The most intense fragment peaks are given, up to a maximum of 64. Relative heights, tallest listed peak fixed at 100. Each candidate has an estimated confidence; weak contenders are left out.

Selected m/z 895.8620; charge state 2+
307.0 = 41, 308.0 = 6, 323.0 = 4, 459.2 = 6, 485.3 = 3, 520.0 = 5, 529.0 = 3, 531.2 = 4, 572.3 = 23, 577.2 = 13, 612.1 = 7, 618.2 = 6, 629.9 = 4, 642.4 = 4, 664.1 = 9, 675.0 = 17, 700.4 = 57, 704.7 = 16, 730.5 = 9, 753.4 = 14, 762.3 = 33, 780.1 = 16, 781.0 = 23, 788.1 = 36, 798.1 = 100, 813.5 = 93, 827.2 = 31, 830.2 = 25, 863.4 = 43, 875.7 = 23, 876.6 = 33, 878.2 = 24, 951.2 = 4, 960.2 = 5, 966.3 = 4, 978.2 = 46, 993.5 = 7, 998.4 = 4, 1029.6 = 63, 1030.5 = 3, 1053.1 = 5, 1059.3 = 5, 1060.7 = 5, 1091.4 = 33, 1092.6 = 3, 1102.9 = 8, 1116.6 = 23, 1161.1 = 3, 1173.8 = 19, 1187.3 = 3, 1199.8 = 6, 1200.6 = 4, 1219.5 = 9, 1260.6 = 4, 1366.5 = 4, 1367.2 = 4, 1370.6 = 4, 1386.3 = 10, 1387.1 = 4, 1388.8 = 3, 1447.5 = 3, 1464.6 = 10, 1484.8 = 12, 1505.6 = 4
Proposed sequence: [TMT6plex]-NDLQLSESGSDS[Phospho]DD
P(correct): 98%
Modifications: a TMT 6/10/11-plex tag on the N-terminus and phosphorylation on S12 | Chemical formula: C64[13C]4H109N17[15N]O36P | Precursor mass error: +0.0 ppm | Intensity explained: 46% | Bond coverage: 9 of 13 | Order not shown by the fragments: S6-E7, D11-D14
Peaks accounted for: b2 459.2, y4 531.2, b3 572.3, y6-98 577.2, y5 618.2, y7-98 664.1, y6 675.0, b4 700.4, y7 762.3, b5 813.5, y9-18 960.2, y9 978.2, y10-98 993.5, b7 1029.6, b7 13C 1030.5, y10 1091.4, y10 13C 1092.6, b8 1116.6, b9 1173.8, y11 1219.5, b10 1260.6, y13 1447.5

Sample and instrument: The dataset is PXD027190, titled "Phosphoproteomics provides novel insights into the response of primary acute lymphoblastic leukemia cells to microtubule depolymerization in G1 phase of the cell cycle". Sample: Homo sapiens. Recorded for this sample: strain: ALL-5 primary acute lymphoblastic leukemia cells; material: cells (G1 phase, elutriated); health: acute lymphoblastic leukemia; medium: Iscove's Modified Dulbecco's Medium with supplements; extract: phosphopeptide enriched (TiO2 and Fe-NTA). Proteins were proteolysed with trypsin. Acquired on Orbitrap Fusion Lumos. Low-resolution MS/MS; allow 0.5 m/z on fragment masses.